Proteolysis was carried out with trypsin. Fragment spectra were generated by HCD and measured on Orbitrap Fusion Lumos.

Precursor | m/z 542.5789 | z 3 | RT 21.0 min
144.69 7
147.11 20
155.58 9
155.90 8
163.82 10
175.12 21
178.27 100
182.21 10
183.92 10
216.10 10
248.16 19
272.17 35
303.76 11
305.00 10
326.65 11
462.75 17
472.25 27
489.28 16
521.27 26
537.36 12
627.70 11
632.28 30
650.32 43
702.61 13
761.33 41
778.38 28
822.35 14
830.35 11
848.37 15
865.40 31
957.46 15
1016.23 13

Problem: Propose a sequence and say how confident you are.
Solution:
- LRSDC[Carbamidomethyl]ESQEC[Carbamidomethyl]ITK | high

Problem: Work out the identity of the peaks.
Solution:
  147.11 y1
  216.10 internal-SQ
  248.16 y2
  472.25 b4
  521.27 y4
  632.28 b5
  650.32 y5
  761.33 b6
  778.38 y6
  830.35 b7-H2O
  848.37 b7
  865.40 y7

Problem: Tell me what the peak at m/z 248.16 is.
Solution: The ion at m/z 248.16 is y2, corresponding to the last 2 residues (TK), charge 1+.

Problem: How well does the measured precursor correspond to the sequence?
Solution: Theory gives m/z 542.5801; the error is then -2.2 ppm.